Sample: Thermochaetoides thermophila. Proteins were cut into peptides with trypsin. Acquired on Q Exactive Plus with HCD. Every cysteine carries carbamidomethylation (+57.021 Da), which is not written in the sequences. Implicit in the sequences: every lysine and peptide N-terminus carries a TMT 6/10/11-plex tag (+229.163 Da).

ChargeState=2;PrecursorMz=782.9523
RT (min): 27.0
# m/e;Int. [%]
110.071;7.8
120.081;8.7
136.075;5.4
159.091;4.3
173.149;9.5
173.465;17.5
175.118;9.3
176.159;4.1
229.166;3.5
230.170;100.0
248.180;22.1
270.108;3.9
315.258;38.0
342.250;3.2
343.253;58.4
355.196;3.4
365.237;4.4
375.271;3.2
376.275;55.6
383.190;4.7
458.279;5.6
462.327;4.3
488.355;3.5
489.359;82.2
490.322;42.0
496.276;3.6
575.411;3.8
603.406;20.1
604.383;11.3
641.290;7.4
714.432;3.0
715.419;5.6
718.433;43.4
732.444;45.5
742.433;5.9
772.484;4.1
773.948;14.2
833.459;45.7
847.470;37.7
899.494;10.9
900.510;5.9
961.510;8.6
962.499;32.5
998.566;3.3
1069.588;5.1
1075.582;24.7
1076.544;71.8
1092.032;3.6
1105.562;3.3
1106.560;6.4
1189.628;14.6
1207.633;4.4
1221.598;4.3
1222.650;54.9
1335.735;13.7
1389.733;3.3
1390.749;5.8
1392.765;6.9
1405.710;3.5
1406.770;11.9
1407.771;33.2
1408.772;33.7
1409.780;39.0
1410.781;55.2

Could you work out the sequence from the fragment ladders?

The precursor sits at m/z 782.9523 with charge 2+, so the neutral mass is 1563.890 Da.

Start at 19.018 (water plus a proton) and follow the y series from the C-terminus:
y1 376.275: +357.257 = K(+229.16)
y2 489.359: +113.084 = L/I
y3 604.383: +115.024 = D
y4 732.444: +128.061 = Q
y5 847.470: +115.026 = D
y6 962.499: +115.029 = D
y7 1075.582: +113.083 = L/I
y8 1222.650: +147.068 = F
The last y ion falls 342.25 short of MH+, which corresponds to L/I with the terminal +229.16

Starting from a proton (1.007), the b series reads from the N-terminus:
b1 343.253: +342.246 = L/I with the terminal +229.16
b2 490.322: +147.069 = F
b3 603.406: +113.084 = L/I
b4 718.433: +115.027 = D
b5 833.459: +115.026 = D
b6 961.510: +128.051 = Q
b7 1076.544: +115.034 = D
b8 1189.628: +113.084 = L/I
Last b ion to whole peptide (MH+, less water): 357.26 = K(+229.16)

Answer: the peptide is IFIDDQDIK, with calculated mass 1563.891 Da. The masses do not tell L from I, so that choice is not read from the ladders.

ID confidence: confident, 99%
Peak identities:
m/z 230.170: cleaved tag
m/z 489.359: y2
m/z 1076.544: b7
m/z 343.253: b1
m/z 376.275: y1
m/z 1222.650: y8
m/z 833.459: b5
m/z 732.444: y4
m/z 718.433: b4
m/z 490.322: b2
m/z 315.258: a1
m/z 847.470: y5
m/z 962.499: y6
m/z 1075.582: y7
m/z 603.406: b3
m/z 1189.628: b8
m/z 773.948: prec-H2O++
m/z 604.383: y3
m/z 120.081: imm F
m/z 961.510: b6
m/z 715.419: y4-NH3
m/z 462.327: a2
m/z 575.411: a3
m/z 714.432: y4-H2O